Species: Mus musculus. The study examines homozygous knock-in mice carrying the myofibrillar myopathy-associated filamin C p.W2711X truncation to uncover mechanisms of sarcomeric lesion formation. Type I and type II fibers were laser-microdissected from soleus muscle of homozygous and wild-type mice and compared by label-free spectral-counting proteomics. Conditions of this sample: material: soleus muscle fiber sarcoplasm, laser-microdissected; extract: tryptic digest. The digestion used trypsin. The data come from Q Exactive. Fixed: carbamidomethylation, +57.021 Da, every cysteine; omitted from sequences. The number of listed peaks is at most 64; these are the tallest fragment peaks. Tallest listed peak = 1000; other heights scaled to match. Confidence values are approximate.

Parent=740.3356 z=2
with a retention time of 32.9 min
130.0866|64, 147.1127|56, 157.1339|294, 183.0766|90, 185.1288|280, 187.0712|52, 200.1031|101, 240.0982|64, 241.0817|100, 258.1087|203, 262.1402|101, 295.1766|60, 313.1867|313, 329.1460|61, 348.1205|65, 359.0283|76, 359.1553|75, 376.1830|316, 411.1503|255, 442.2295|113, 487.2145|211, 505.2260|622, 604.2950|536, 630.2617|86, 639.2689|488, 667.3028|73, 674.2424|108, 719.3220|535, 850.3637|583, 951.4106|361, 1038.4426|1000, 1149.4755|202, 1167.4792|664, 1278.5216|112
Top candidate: LAQESTMDVENDK - very strong
Elemental formula: C59H98N16O26S
Backbone bonds with an ion: 11 of 12
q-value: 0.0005
Source protein: Myosin-1 (Myh1, Q5SX40)
Residues: 1068-1080
Neutral mass: 1478.657 Da
Order not shown by the fragments: L1-A2
Fragment ions: 130.0866 y1-NH3, 147.1127 y1, 157.1339 a2, 185.1288 b2, 200.1031 int AQ, 240.0982 int QE-H2O, 258.1087 int QE, 262.1402 y2, 295.1766 b3-H2O, 313.1867 b3, 329.1460 int AQE, 348.1205 int TMD, 359.1553 y3-NH3, 376.1830 y3, 442.2295 b4, 487.2145 y4-H2O, 505.2260 y4, 604.2950 y5, 639.2689 y11-H2O^2, 719.3220 y6, 850.3637 y7, 951.4106 y8, 1038.4426 y9, 1149.4755 y10-H2O, 1167.4792 y10, 1278.5216 y11-NH3